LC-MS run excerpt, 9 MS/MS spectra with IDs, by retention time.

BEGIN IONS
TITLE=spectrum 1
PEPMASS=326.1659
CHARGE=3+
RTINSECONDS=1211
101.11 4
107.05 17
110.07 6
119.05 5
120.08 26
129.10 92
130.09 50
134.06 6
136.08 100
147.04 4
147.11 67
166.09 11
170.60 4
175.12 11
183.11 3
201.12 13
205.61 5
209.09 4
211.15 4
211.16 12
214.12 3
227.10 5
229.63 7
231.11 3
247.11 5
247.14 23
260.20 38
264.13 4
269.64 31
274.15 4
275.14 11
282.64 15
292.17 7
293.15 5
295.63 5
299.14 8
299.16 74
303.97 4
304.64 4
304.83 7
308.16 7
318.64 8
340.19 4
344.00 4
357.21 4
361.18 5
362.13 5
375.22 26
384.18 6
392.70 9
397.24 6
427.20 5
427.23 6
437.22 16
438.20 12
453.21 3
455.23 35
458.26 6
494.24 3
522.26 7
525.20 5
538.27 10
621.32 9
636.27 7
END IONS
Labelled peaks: 147.11 is y1 +K; 260.20 is y2 +L; 375.22 is y3 +D; 522.26 is y4 +M[+15.9949]; 292.17 is b2 +KY; 455.23 is b3 +Y; 129.10 is y1-H2O; 130.09 is y1-NH3; 357.21 is y3-H2O; 458.26 is y4-CH4SO; 621.32 is y5-CH4SO; 274.15 is b2-H2O; 275.14 is b2-NH3; 437.22 is b3-H2O; 438.20 is b3-NH3; 538.27 is b4-CH4SO; 101.11 is a1; 427.23 is a3; 304.83 is parent-CH4SO 3+; 136.08 is imm(Y)
Best match: KYYM[+15.9949]DLK, 0.99
Theoretical neutral mass: 975.4736 Da
Explained intensity: 56%
Precursor neutral mass: 975.476 Da
Order taken from the database: K1-Y2

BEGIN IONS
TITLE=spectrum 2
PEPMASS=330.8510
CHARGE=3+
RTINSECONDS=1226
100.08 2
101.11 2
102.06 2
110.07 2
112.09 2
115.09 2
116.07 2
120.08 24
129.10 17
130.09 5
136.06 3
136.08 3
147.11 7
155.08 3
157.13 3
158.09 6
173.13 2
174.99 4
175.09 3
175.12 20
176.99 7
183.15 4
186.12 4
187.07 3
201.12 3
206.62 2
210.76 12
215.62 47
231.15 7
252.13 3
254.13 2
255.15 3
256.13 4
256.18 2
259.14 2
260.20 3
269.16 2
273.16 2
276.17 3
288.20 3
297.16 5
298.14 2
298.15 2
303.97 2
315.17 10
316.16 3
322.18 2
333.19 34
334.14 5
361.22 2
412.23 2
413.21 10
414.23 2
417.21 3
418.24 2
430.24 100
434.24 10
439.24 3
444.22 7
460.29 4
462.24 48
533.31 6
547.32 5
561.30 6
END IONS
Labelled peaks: 175.12 is y1 +R; 276.17 is y2 +T; 333.19 is y3 +G; 430.24 is y4 +P; 215.62 is y4 2+; 186.12 is b2 +KG; 315.17 is b3 +E; 462.24 is b4 +F; 561.30 is b5 +V; 158.09 is y1-NH3; 259.14 is y2-NH3; 316.16 is y3-NH3; 412.23 is y4-H2O; 413.21 is y4-NH3; 206.62 is y4-H2O 2+; 297.16 is b3-H2O; 298.14 is b3-NH3; 444.22 is b4-H2O; 101.11 is a1; 434.24 is a4; 533.31 is a5; 155.08 is PG internal; 187.07 is GE internal; 256.13 is PGT internal; 334.14 is GEF internal; 102.06 is imm(E); 112.09 is imm(R-NH3); 120.08 is imm(F)
Best match: KGEFVPGTR, 0.99
Theoretical neutral mass: 989.5294 Da
Explained intensity: 73%
Precursor neutral mass: 989.531 Da
Order taken from the database: K1-G2

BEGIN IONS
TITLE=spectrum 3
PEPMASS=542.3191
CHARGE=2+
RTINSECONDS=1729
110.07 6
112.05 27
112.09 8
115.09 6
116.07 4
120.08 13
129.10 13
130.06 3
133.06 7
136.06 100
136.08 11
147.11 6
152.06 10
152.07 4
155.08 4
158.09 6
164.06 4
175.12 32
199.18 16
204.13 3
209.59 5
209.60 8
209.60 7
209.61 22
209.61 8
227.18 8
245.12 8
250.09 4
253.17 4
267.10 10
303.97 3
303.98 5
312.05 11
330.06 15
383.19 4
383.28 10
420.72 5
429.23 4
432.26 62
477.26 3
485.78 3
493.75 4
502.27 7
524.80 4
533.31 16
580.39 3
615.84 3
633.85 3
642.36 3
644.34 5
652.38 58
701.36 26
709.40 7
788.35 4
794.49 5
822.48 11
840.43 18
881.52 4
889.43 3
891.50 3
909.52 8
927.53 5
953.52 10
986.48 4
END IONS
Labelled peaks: 175.12 is y1 +R; 432.26 is y4 +GLS; 644.34 is y6 +PD; 701.36 is y7 +G; 429.23 is y8 2+ +R; 485.78 is y9 2+ +L; 227.18 is b2 +IL; 383.28 is b3 +R; 652.38 is b6 +GPD; 709.40 is b7 +G; 822.48 is b8 +L; 909.52 is b9 +S; 158.09 is y1-NH3; 245.12 is y2-NH3; 840.43 is y8-NH3; 420.72 is y8-NH3 2+; 953.52 is y9-NH3; 477.26 is y9-NH3 2+; 891.50 is b9-H2O; 199.18 is a2; 794.49 is a8; 881.52 is a9; 533.31 is parent-H2O 2+; 155.08 is GP internal; 383.19 is PDGL internal; 112.09 is imm(R-NH3)
Best match: ILRGPDGLSR, 0.99
Theoretical neutral mass: 1082.6196 Da
Explained intensity: 49%
Precursor neutral mass: 1082.624 Da
Order taken from the database: P5-D6

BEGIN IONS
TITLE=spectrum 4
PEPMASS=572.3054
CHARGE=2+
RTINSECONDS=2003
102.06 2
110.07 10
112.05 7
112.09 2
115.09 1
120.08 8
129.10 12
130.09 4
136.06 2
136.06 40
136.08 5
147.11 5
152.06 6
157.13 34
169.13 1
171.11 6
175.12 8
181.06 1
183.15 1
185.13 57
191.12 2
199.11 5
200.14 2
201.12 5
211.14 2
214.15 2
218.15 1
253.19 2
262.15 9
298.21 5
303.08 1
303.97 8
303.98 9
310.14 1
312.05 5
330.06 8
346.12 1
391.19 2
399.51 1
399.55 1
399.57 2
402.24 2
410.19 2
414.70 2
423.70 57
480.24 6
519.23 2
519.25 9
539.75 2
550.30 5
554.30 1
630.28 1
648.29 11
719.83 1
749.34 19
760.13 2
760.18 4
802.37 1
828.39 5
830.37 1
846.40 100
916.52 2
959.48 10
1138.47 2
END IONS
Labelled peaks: 175.12 is y1 +R; 262.15 is y2 +S; 391.19 is y3 +E; 519.25 is y4 +Q; 648.29 is y5 +E; 749.34 is y6 +T; 846.40 is y7 +P; 423.70 is y7 2+; 959.48 is y8 +L; 480.24 is y8 2+; 185.13 is b2 +AL; 298.21 is b3 +L; 630.28 is y5-H2O; 828.39 is y7-H2O; 414.70 is y7-H2O 2+; 157.13 is a2; 171.11 is PT-CO internal; 183.15 is LP-CO internal; 199.11 is PT internal; 211.14 is LP internal; 102.06 is imm(E); 112.09 is imm(R-NH3)
Best match: ALLPTEQESR, 0.99
Theoretical neutral mass: 1142.5932 Da
Explained intensity: 66%
Precursor neutral mass: 1142.596 Da
Order taken from the database: A1-L2

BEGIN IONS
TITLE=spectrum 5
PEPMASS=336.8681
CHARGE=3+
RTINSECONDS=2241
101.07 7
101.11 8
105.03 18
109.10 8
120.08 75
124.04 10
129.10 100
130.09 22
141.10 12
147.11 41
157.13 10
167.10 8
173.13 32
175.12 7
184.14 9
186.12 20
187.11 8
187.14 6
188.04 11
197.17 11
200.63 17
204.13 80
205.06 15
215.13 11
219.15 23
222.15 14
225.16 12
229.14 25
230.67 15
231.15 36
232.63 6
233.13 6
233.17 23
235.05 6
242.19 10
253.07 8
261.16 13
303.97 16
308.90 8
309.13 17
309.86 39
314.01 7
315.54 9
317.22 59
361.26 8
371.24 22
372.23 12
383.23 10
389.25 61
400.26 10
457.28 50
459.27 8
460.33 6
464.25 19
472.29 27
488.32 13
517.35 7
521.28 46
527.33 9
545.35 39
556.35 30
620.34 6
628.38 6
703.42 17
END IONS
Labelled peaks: 147.11 is y1 +K; 204.13 is y2 +G; 317.22 is y3 +L; 464.25 is y4 +M[+15.9949]; 232.63 is y4 2+; 521.28 is y5 +G; 620.34 is y6 +V; 242.19 is b2 +KL; 389.25 is b3 +F; 488.32 is b4 +V; 545.35 is b5 +G; 129.10 is y1-H2O; 130.09 is y1-NH3; 187.11 is y2-NH3; 400.26 is y4-CH4SO; 200.63 is y4-CH4SO 2+; 457.28 is y5-CH4SO; 556.35 is y6-CH4SO; 703.42 is y7-CH4SO; 225.16 is b2-NH3; 371.24 is b3-H2O; 372.23 is b3-NH3; 186.12 is b3-H2O 2+; 527.33 is b5-H2O; 628.38 is b6-CH4SO; 101.11 is a1; 361.26 is a3; 460.33 is a4; 517.35 is a5; 315.54 is parent-CH4SO 3+; 205.06 is GM[+15.9949] internal; 233.17 is LF-CO internal; 261.16 is LF internal; 120.08 is imm(F)
Best match: KLFVGM[+15.9949]LGK, 0.99
Theoretical neutral mass: 1007.5838 Da
Explained intensity: 67%
Precursor neutral mass: 1007.582 Da
Order taken from the database: K1-L2

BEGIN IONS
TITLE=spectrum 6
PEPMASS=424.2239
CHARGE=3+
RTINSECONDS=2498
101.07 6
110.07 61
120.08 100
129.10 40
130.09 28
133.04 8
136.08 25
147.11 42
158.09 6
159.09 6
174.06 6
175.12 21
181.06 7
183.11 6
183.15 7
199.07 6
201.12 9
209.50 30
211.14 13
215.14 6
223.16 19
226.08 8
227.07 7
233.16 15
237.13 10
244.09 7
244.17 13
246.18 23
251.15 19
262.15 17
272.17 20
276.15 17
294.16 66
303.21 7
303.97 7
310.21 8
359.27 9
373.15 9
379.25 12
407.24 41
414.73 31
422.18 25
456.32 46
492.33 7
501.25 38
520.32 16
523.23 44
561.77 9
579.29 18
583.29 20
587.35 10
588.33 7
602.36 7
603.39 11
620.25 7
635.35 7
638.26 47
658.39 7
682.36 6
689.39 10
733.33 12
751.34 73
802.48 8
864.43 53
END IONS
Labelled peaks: 175.12 is y1 +R; 262.15 is y2 +S; 422.18 is y3 +C[+57.0215]; 523.23 is y4 +T; 638.26 is y5 +D; 751.34 is y6 +L; 864.43 is y7 +I; 501.25 is y8 2+ +H; 579.29 is y10 2+ +GV; 407.24 is b4; 520.32 is b5 +I; 158.09 is y1-NH3; 620.25 is y5-H2O; 733.33 is y6-H2O; 379.25 is a4; 492.33 is a5; 294.16 is GVH internal; 110.07 is imm(H); 133.04 is imm(C(cam))
Best match: LGVHILDTC[+57.0215]SR, 0.99
Theoretical neutral mass: 1269.6500 Da
Explained intensity: 44%
Precursor neutral mass: 1269.650 Da
Order taken from the database: G2-V3

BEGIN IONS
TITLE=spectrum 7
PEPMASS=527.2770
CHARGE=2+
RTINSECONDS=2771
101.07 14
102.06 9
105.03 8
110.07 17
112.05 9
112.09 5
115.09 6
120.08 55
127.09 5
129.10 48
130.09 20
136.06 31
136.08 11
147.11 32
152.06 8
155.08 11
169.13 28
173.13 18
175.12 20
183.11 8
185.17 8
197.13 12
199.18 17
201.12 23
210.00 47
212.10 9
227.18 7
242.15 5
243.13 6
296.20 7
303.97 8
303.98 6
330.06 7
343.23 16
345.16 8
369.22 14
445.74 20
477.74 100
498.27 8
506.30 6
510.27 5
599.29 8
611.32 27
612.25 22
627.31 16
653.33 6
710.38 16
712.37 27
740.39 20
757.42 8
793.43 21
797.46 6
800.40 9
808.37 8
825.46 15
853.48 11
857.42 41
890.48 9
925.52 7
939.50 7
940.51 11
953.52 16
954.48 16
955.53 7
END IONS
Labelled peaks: 147.11 is y1 +K; 343.23 is y3 +PV; 506.30 is y4 +Y; 653.33 is y5 +M[+15.9949]; 800.40 is y6 +F; 857.42 is y7 +G; 954.48 is y8 +P; 477.74 is y8 2+; 197.13 is b2 +VP; 808.37 is b7; 129.10 is y1-H2O; 130.09 is y1-NH3; 793.43 is y7-CH4SO; 890.48 is y8-CH4SO; 445.74 is y8-CH4SO 2+; 169.13 is a2; 612.25 is PGFM[+15.9949]Y internal; 120.08 is imm(F); 136.08 is imm(Y)
Best match: VPGFM[+15.9949]YPVK, 0.99
Theoretical neutral mass: 1052.5365 Da
Explained intensity: 46%
Precursor neutral mass: 1052.539 Da
Order taken from the database: none

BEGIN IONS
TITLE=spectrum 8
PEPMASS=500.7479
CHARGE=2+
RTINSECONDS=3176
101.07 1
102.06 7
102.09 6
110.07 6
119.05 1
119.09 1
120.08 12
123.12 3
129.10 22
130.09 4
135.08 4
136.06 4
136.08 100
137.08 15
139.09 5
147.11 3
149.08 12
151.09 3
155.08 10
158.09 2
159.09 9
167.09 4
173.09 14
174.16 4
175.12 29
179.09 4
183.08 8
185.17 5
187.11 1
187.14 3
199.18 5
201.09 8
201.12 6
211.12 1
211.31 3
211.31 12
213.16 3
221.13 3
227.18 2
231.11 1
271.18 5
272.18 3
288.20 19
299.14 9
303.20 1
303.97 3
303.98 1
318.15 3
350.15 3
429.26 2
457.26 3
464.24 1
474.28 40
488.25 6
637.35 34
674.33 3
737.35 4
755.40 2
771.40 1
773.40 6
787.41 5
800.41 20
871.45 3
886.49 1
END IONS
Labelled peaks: 175.12 is y1 +R; 288.20 is y2 +L; 474.28 is y3 +W; 637.35 is y4 +Y; 800.41 is y5 +Y; 871.45 is y6 +A; 201.09 is b2 +EA; 158.09 is y1-NH3; 271.18 is y2-NH3; 457.26 is y3-NH3; 183.08 is b2-H2O; 102.06 is a1; 173.09 is a2; 350.15 is YW internal; 136.08 is imm(Y); 159.09 is imm(W); 137.08 is imm(Y) iso1
Best match: EAYYWLR, 0.99
Theoretical neutral mass: 999.4814 Da
Explained intensity: 60%
Precursor neutral mass: 999.481 Da
Order taken from the database: none

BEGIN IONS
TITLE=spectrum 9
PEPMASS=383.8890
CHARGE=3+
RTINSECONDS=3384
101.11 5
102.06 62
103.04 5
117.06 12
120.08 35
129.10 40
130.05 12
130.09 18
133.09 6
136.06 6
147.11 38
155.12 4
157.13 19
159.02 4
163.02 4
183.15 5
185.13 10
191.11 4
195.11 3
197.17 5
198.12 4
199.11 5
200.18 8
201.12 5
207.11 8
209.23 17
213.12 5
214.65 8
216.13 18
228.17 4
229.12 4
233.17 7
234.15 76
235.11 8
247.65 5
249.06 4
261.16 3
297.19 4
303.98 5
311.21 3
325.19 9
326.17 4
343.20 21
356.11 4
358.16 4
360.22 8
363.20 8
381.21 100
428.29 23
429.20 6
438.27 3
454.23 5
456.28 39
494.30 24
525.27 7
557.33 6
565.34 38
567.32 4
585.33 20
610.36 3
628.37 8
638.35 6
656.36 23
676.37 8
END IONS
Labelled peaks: 147.11 is y1 +K; 234.15 is y2 +S; 381.21 is y3 +F; 191.11 is y3 2+; 494.30 is y4 +I; 247.65 is y4 2+; 565.34 is y5 +A; 228.17 is b2 +KV; 343.20 is b3 +D; 456.28 is b4 +I; 585.33 is b5 +E; 656.36 is b6 +A; 129.10 is y1-H2O; 130.09 is y1-NH3; 216.13 is y2-H2O; 363.20 is y3-H2O; 676.37 is y6-H2O; 325.19 is b3-H2O; 326.17 is b3-NH3; 438.27 is b4-H2O; 567.32 is b5-H2O; 638.35 is b6-H2O; 101.11 is a1; 200.18 is a2; 428.29 is a4; 557.33 is a5; 628.37 is a6; 157.13 is AI-CO internal; 185.13 is AI internal; 201.12 is DI-CO internal; 207.11 is FS-CO internal; 229.12 is DI internal; 233.17 is IF-CO internal; 235.11 is FS internal; 261.16 is IF internal; 358.16 is DIE internal; 429.20 is DIEA internal; 102.06 is imm(E); 120.08 is imm(F)
Best match: KVDIEAIFSK, 0.99
Theoretical neutral mass: 1148.6441 Da
Explained intensity: 83%
Precursor neutral mass: 1148.645 Da
Order taken from the database: K1-V2

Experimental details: Source species: Mus musculus. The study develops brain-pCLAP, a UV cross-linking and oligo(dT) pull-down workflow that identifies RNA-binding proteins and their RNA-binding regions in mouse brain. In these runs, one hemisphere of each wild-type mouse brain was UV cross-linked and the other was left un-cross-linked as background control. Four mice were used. Conditions of this sample: material: brain hemisphere dissociated cells; genotype: wild type (R6/2 littermate); treatment: UV cross-linked (254 nm); extract: oligo(dT) pull-down of RNA-bound peptides; method: Q Exactive HF, C18 nanoLC, DDA. Digestion was done with trypsin. Fragmentation technique: HCD.